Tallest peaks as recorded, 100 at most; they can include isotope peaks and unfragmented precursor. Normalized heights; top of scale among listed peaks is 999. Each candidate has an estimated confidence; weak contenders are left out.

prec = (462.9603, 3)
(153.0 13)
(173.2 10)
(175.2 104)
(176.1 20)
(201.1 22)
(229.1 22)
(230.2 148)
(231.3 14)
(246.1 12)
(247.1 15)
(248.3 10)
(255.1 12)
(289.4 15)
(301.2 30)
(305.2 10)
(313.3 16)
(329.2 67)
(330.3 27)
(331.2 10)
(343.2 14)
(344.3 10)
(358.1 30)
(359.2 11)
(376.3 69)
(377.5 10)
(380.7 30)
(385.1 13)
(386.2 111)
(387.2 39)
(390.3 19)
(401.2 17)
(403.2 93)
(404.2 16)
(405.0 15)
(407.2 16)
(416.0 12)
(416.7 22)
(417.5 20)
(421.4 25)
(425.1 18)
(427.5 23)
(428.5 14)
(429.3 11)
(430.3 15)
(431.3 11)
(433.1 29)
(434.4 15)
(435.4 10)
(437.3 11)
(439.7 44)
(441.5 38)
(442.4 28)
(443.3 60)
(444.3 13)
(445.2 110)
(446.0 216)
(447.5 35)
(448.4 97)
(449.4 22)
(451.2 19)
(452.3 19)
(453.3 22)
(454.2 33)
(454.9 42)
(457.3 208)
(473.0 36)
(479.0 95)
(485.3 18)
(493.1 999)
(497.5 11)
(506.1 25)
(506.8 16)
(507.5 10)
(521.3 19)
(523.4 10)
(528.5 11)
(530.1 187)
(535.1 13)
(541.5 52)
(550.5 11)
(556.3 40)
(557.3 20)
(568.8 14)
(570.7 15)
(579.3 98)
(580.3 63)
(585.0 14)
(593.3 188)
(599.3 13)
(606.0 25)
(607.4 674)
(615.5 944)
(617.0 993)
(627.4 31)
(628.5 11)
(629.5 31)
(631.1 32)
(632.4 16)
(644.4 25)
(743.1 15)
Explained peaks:
  175.2 y1
  403.2 y3
  380.7 y4^2
  530.1 y7^2
  329.2 b1
  443.3 b2
  556.3 b3
  627.4 b4
  493.1 b5^2
  541.5 b6^2
  607.4 b7^2
  386.2 y3-NH3
  301.2 a1
  457.3 precursor-H2O^3
  387.2 y3-NH3 iso1
  404.2 y3 iso1
  444.3 b2 iso1
  557.3 b3 iso1
  628.5 b4 iso1
Shortlist:
- (+229.16)-VNLAK(+229.16)PMR (confident, 99%)
Calculated mass: 1385.8583 Da; From protein: Peptidyl-prolyl cis-trans isomerase E (PPIE, Q9UNP9); Residues: 79-86; Taxon: Homo sapiens

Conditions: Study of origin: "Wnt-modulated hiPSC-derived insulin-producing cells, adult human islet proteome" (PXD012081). The sample was obtained from Homo sapiens. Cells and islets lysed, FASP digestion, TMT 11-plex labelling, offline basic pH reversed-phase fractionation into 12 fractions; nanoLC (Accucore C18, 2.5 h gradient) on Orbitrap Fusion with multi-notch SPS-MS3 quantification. The sample: run type: fraction series; material: hiPSC-derived pancreatic endocrine cells and adult pancreatic islets (mixed in TMT pool); extract: basic pH reversed-phase peptide fraction. Proteins were proteolysed with trypsin. Setup: Orbitrap Fusion, CID. Fragment masses are of low resolution, good to about 0.5 m/z.